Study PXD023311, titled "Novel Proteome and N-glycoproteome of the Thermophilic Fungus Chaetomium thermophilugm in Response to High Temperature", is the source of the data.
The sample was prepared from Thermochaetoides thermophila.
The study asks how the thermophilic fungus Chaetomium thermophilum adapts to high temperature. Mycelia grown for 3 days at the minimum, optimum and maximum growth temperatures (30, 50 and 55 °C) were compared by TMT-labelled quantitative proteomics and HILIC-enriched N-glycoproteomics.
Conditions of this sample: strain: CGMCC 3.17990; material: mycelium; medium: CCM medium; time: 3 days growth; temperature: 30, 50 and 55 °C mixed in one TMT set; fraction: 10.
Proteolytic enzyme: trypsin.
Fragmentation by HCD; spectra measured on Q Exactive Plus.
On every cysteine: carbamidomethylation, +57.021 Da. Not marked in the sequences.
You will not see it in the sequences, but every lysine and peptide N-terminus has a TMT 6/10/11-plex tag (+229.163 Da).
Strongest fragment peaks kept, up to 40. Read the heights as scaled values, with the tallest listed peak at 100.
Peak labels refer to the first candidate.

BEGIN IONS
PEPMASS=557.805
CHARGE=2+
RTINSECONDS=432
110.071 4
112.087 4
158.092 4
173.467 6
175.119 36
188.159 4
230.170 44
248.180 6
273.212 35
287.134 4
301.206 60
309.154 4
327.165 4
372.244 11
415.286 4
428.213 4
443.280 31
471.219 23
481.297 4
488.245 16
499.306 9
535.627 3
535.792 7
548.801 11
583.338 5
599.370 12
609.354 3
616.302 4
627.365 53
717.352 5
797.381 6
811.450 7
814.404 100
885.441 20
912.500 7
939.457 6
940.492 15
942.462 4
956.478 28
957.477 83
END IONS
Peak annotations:
175.119,y1
488.245,y4
616.302,y5
717.352,y6
814.404,y7
301.206,b1
499.306,b3
627.365,b4
811.450,b6
940.492,b7
158.092,y1-NH3
287.134,y2-NH3
471.219,y4-NH3
797.381,y7-NH3
481.297,b3-H2O
609.354,b4-H2O
273.212,a1
599.370,a4
912.500,a7
548.801,precursor-H2O²⁺
309.154,int(PTQ-H2O)
327.165,int(PTQ)
112.087,Imm-R-NH3
230.170,whole tag
Putative peptide: APTQPSER (very strong, 99%)
Monoisotopic mass: 1113.5981 Da; Explained intensity: 68%; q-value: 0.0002; From protein: Acyltransferase-like protein (CTHT_0068560, G0SH37); Residues: 9-16; Protein's organism: Chaetomium thermophilum; Precursor neutral mass: 1113.595 Da